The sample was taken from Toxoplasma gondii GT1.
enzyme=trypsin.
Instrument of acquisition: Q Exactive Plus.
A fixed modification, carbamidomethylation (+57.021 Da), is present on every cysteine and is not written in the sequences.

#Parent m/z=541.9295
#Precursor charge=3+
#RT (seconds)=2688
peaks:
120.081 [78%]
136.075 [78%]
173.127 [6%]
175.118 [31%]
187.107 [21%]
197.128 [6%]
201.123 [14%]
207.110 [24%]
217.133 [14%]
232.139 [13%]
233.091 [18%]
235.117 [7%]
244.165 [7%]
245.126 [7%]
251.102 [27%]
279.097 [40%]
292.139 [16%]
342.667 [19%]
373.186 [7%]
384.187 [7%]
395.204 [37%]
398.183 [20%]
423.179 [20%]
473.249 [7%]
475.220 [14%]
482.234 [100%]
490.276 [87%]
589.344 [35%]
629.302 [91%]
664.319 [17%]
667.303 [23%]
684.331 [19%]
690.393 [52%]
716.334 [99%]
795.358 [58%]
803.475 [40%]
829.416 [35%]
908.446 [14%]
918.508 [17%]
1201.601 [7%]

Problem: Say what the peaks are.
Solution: 175.118 -> y1+ +R | 232.139 -> y2+ +G | 395.204 -> y3+ +Y | 482.234 -> y4+ +S | 629.302 -> y5+ +F | 716.334 -> y6+ +S | 829.416 -> y7+ +L | 1201.601 -> y10+ +PFQ | 423.179 -> b4+ | 667.303 -> b6+ +PF | 795.358 -> b7+ +Q | 398.183 -> b7++ | 908.446 -> b8+ +L | 173.127 -> LS-CO internal | 201.123 -> LS internal | 217.133 -> PF-CO internal | 233.091 -> SY-H2O internal | 235.117 -> PH internal | 245.126 -> PF internal | 251.102 -> SY internal | 292.139 -> GPH internal | 373.186 -> PFQ internal | 120.081 -> imm(F) | 136.075 -> imm(Y)

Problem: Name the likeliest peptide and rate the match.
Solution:
1. MGPHPFQLSFSYGR: 99%

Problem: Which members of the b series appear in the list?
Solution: b4, b6, b7 and b8.

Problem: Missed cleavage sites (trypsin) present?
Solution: No, none.

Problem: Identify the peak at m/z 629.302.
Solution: Peak m/z 629.302 -> y5+: the last 5 residues (FSYGR), charge 1+.